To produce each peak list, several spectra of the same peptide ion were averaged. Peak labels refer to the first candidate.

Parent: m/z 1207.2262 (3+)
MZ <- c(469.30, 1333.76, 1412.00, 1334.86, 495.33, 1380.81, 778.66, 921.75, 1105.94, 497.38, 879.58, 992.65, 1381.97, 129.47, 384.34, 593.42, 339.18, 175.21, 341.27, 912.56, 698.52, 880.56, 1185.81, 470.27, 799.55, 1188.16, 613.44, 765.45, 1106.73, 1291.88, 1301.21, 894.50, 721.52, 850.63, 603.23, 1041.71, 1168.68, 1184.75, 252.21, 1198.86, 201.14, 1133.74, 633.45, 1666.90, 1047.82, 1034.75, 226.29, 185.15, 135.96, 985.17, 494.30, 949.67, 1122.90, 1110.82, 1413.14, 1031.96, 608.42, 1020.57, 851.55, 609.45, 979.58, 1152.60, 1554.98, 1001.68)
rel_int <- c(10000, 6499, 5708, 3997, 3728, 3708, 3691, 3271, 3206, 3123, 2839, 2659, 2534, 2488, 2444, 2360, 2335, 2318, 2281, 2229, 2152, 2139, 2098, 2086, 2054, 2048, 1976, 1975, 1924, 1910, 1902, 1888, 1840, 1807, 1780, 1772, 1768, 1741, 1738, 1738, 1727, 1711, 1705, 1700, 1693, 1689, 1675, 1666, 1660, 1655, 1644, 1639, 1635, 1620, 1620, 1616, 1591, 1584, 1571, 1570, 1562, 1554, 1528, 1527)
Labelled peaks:
ion	m/z
y4	495.33
y5 +L	608.42
y6 +L	721.52
y7 +E	850.63
y8 +A	921.75
y9 +V	1020.57
y12 +PDT	1333.76
y15 +GEM[Oxidation]	1666.90
b2 +HN	252.21
b4 +LE	494.30
b5 +V	593.42
b8 +TNA	879.58
b9 +L	992.65
b10 +C[Carbamidomethyl]	1152.60
y21-H2O²⁺	1168.68
b23-H2O²⁺	1291.88
y12 isotope	1334.86
Ranking:
1. HNLEVTNALC[Carbamidomethyl]NDQSTQQGEM[Oxidation]PDTVAELLSNFK (very strong)
Mods: carbamidomethylation on C10 and oxidation on M20
Elemental formula: C150H239N43O57S2
Intensity explained: 29%
Cleavages seen: 14 of 31
Stretches of unproven order: H1-N2, L3-E4, T6-A8, N11-Q17, G18-M20, P21-T23, S29-K32

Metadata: In terms of species, the sample is from Zea mays. The method of fragmentation was HCD. Low-resolution MS/MS; allow 0.5 m/z on fragment masses.